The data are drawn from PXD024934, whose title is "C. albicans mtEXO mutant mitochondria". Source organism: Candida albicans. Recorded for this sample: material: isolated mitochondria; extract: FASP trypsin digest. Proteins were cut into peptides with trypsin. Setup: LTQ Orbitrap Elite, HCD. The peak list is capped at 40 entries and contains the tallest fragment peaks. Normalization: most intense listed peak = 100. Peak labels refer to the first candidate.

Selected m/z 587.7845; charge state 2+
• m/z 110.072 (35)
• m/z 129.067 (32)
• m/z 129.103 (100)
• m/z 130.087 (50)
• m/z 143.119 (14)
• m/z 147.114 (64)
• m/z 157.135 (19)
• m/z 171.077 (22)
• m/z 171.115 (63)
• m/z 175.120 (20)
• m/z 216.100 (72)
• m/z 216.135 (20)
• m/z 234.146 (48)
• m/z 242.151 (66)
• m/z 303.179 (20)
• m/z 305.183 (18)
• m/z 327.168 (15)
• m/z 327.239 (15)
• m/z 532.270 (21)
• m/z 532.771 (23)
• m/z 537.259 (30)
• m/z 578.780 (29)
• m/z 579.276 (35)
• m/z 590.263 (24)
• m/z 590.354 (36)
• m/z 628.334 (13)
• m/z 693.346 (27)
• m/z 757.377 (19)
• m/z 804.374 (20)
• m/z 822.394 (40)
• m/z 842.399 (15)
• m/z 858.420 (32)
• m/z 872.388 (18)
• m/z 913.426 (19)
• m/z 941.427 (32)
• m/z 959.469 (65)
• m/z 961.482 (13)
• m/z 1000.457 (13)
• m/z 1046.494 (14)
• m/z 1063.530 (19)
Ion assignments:
y(1) +K 147.114
y(2) +S 234.146
y(3) +A 305.183
y(7) 757.377
y(8) +T 858.420
y(9) +T 959.469
y(10)(2+) +N 537.259
b(2) +TN 216.100
b(9) 941.427
y(1)-18 129.103
y(1)-17 130.087
y(2)-18 216.135
a(9) 913.426
precursor-18(2+) 578.780
precursor-17(2+) 579.276
VA-28 internal 143.119
VA internal 171.115
Top hit: TNTTETTVASK and a sodium ion in place of a proton (+21.982 Da), position not fixed by the fragments (90%)
Taxon: Candida albicans | Neutral mass: 1173.554 Da